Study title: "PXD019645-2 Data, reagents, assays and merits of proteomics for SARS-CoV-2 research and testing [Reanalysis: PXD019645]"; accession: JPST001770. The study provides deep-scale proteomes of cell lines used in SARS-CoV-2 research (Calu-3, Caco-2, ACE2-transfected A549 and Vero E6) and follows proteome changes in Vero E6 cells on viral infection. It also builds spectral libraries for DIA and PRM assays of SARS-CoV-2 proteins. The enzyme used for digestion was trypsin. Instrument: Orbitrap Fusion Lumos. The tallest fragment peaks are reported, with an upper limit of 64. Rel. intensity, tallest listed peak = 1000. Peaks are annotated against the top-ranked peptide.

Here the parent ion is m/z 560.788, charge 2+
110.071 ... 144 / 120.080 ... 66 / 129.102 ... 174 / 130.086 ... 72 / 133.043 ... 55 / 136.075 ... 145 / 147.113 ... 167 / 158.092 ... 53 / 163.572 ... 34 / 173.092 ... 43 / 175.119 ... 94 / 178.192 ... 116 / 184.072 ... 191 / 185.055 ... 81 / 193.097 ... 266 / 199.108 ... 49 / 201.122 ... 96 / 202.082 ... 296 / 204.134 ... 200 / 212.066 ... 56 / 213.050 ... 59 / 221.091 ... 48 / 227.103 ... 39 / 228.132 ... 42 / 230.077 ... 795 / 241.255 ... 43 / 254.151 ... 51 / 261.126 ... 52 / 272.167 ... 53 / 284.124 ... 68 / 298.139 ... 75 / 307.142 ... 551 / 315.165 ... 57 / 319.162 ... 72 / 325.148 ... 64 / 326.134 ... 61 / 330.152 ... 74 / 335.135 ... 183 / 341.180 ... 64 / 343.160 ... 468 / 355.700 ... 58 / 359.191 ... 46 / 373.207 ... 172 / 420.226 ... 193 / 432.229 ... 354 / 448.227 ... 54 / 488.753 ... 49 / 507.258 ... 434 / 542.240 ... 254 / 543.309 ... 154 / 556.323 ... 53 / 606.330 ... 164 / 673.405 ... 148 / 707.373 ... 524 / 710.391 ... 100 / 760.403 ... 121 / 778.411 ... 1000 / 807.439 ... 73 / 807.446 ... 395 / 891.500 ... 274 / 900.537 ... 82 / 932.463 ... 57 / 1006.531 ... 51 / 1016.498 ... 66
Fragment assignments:
y7	778.411
b2	230.077
y2	307.142
y6	707.373
b3	343.160
y4	507.258
a2	202.082
y8	891.500
y3	420.226
y1-H2O	129.102
y1	147.113
y5	606.330
y7-H2O	760.403
TV internal	201.122
y1-NH3	130.086
b3-H2O	325.148
b3-NH3	326.134
b2-NH3	213.050
a3	315.165
b2-H2O	212.066
Imm-C(cam)	133.043
y9	1006.531
ATVS internal	359.191
AT internal	173.092
Call: NDIATVSIC(cam)K
Estimated probability: 99%
Alternatives: none found
Elemental formula: C46H81N13O17S | Monoisotopic mass: 1119.5594 Da | Matched intensity: 57% | Bonds covered: 9 of 9